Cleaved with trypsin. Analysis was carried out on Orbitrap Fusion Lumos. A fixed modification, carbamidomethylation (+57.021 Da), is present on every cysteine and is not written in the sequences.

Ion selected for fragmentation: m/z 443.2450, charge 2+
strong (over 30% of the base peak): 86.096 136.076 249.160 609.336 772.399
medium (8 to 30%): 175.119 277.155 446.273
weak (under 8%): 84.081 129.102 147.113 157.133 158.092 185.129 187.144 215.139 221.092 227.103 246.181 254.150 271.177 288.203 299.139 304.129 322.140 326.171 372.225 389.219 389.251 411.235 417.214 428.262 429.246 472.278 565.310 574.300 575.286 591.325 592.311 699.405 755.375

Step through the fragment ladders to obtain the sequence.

Precursor m/z 443.2450 at 2+ works out to 884.475 Da neutral mass.

y series (read from the C-terminus; start 19.018, water plus a proton):
y1 175.119: +156.101 = R
y2 288.203: +113.084 = L/I
y3 389.251: +101.048 = T
y4 446.273: +57.022 = G
y5 609.336: +163.063 = Y
y6 772.399: +163.063 = Y
Difference between MH+ and the last y ion: 113.08 = L/I

Sequence matched: IYYGTLR (theoretical mass 884.476 Da). The steps do not tell L from I, so the letters chosen there are not shown by the ladders.

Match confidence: confident
Explained peaks: {"y5": 609.336, "imm. Y": 136.076, "imm. L/I": 86.096, "a2": 249.160, "y6": 772.399, "y4": 446.273, "y1": 175.119, "b2": 277.155, "y5-NH3": 592.311, "y2-NH3": 271.177, "internal YGT": 322.140, "y5-H2O": 591.325, "y4-NH3": 429.246, "y3": 389.251, "y2": 288.203, "internal YGT-H2O": 304.129, "y1-NH3": 158.092, "y3-NH3": 372.225, "y6-NH3": 755.375, "internal TL": 215.139, "y4-H2O": 428.262, "internal YG": 221.092, "internal TL-CO": 187.144}